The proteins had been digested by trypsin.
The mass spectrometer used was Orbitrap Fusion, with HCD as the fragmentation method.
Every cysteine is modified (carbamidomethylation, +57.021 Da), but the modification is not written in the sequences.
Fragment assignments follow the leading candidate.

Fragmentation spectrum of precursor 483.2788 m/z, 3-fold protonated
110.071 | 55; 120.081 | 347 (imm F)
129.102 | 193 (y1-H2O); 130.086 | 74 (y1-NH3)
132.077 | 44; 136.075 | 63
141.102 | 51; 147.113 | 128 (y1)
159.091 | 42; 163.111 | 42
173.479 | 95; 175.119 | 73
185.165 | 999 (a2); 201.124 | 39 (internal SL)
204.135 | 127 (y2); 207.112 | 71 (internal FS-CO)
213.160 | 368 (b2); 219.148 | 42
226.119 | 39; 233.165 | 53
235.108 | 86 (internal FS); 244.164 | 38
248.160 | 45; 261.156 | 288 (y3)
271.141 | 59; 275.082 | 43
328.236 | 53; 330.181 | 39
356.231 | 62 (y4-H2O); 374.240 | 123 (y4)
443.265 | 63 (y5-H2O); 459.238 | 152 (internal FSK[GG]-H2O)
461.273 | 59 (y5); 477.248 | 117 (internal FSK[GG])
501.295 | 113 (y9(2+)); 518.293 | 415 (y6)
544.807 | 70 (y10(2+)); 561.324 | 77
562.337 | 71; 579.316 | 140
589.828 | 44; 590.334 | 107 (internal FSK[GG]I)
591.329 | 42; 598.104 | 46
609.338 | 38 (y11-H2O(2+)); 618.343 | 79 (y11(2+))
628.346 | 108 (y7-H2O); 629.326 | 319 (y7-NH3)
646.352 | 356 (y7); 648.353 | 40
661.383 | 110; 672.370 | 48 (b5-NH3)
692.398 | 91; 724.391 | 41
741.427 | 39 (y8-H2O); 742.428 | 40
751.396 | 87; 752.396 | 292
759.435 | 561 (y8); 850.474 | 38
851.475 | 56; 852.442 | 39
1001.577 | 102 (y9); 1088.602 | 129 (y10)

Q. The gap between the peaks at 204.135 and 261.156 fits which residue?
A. Observed difference: 57.021. Matching residue: glycine (G). Residue mass: 57.021.

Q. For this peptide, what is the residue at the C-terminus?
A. Lysine, symbol K.

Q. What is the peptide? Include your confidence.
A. {"LVFSK[GG]IQGSLGGK": "99%"}

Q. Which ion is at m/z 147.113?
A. m/z 147.113 is labelled y1, which refers to the last residue (K), charge 1+.

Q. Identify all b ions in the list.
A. b2.

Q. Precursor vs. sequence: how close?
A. The mass error is -3.4 ppm, as the calculated m/z is 483.2804.